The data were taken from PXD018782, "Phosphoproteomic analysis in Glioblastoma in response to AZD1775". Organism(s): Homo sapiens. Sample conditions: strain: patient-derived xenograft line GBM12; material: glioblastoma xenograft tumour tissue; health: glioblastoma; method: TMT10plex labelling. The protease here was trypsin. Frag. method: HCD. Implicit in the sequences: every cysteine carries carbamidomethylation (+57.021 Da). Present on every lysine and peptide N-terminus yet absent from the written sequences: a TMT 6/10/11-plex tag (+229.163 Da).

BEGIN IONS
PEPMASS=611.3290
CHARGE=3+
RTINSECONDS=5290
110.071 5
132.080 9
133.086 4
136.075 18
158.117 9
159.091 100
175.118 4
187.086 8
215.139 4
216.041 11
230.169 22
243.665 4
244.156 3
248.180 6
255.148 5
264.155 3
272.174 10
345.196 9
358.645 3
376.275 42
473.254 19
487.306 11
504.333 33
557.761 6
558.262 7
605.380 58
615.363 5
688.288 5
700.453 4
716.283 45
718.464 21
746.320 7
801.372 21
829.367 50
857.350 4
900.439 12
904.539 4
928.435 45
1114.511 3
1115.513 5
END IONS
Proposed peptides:
#1 DQY(ph)LVWLTQK	very strong, 99%
PTMs: phosphorylation on Y3 | Chemical formula: C77[13C]8H133N16[15N]2O24P | Calculated monoisotopic mass: 1830.9687 Da | Bonds covered: 9 of 9 | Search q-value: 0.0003 | Protein: Phosphatidylinositol 3-kinase regulatory subunit beta (PIK3R2, O00459) | Species: Homo sapiens | Observed mass: 1830.965 Da | Residues whose order the peaks leave open: none
Peak identities: 136.075 = immonium Y | 159.091 = immonium W | 215.139 = int(LT) | 216.041 = immonium Y(ph) | 230.169 = cleaved tag | 244.156 = y2-NH3^2 | 345.196 = b1 | 376.275 = y1 | 473.254 = b2 | 487.306 = y2-NH3 | 504.333 = y2 | 605.380 = y3 | 688.288 = a3 | 700.453 = y4-H2O | 716.283 = b3 | 718.464 = y4 | 801.372 = a4 | 829.367 = b4 | 900.439 = a5 | 904.539 = y5 | 928.435 = b5 | 1114.511 = b6